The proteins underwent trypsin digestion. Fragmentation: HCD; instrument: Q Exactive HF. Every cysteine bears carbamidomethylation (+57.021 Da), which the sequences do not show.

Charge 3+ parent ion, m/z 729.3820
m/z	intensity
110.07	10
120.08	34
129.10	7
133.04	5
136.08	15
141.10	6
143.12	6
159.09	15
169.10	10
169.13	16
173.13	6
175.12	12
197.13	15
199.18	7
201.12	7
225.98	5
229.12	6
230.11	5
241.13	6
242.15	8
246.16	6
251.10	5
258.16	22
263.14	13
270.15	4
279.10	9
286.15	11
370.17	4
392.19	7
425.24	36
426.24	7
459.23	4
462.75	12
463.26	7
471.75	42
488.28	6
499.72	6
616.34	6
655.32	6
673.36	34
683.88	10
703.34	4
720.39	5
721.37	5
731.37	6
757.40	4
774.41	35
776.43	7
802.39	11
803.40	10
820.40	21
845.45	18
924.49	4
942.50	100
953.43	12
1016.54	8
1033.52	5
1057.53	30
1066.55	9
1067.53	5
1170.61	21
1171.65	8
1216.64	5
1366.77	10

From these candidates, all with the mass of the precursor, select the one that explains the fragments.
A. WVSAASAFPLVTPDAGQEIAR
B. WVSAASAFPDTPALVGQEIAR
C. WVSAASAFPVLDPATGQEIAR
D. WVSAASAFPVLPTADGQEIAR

C
Totals of matched b and y ions: 9 for A, 8 for B, 14 for C and 11 for D.

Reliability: near certain
Annotation: 120.08 (imm(F)), 141.10 (int. PA-CO), 159.09 (imm(W)), 169.10 (int. PA), 169.13 (int. PV-CO), 175.12 (y_1), 197.13 (int. PV), 201.12 (int. LD-CO), 229.12 (int. LD), 230.11 (int. SAA), 246.16 (y_2), 258.16 (a_2), 270.15 (int. PAT), 286.15 (b_2), 425.24 (int. PVLD), 462.75 (y_9-H2O(2+)), 471.75 (y_9(2+)), 488.28 (y_4), 616.34 (y_5), 655.32 (b_7-H2O), 673.36 (y_6), 757.40 (y_14(2+)), 774.41 (y_7), 802.39 (b_8-H2O), 820.40 (b_8), 845.45 (y_8), 924.49 (y_9-H2O), 942.50 (y_9), 1057.53 (y_10), 1170.61 (y_11)